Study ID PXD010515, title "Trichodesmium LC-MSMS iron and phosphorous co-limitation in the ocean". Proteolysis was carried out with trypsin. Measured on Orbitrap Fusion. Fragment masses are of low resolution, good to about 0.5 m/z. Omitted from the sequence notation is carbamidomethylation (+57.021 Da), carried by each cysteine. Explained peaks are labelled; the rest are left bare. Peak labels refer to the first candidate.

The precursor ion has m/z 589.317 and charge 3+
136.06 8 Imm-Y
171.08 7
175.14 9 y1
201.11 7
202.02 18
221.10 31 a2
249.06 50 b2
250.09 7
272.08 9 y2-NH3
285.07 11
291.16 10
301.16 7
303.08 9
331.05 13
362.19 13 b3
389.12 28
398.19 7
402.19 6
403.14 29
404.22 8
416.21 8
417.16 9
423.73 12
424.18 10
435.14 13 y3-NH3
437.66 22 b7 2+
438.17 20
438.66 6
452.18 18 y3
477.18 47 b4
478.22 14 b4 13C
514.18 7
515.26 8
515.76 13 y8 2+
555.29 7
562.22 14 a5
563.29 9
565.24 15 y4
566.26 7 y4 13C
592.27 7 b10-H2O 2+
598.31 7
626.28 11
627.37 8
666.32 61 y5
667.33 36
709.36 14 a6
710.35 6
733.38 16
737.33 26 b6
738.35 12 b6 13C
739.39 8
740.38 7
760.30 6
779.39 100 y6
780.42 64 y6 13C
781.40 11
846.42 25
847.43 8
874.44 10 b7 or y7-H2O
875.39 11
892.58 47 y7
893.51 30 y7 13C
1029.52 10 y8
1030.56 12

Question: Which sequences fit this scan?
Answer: (pyro)-QHLDLFHIITLYNR
ID confidence: 99%
Other possibilities: none

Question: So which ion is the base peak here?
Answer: What appears at m/z 779.39 is y6, namely the last 6 residues (ITLYNR), charge 1+.

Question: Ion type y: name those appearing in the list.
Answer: y1, y3, y4, y5, y6, y7 and y8.

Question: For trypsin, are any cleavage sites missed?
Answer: Count: 0.

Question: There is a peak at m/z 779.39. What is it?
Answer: At m/z 779.39: y6, corresponding to the last 6 residues (ITLYNR), charge 1+.